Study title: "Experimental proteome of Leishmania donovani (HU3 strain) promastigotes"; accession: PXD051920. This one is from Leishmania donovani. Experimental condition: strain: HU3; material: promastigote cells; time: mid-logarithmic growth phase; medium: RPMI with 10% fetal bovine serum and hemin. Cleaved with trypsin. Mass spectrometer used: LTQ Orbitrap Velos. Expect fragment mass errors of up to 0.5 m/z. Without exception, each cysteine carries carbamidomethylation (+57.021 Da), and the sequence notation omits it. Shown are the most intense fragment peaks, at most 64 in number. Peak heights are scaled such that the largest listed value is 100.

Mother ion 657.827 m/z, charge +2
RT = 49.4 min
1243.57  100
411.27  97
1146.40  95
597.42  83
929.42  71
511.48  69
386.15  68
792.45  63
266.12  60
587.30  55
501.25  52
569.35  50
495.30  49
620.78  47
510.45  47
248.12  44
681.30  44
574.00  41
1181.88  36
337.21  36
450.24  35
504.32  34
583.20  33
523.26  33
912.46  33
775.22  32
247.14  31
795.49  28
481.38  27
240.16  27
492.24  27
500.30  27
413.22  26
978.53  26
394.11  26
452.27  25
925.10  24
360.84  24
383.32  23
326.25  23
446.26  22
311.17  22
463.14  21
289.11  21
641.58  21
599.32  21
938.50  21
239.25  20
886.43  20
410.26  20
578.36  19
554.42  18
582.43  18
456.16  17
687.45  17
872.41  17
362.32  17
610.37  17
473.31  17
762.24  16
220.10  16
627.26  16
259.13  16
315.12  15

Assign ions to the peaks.
ion	m/z
b3-H2O	248.12
b3	266.12
y2	289.11
b4	337.21
y3	386.15
y7^2	446.26
y4	501.25
b6	523.26
y10^2	574.00
y6	792.45
b9	929.42
y8	978.53
y10	1146.40
y11	1243.57

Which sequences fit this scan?
1. APPASVYQDPNR, probability 99%

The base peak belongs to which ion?
The signal at m/z 1243.57 corresponds to y11, namely the last 11 residues (PPASVYQDPNR), charge 1+.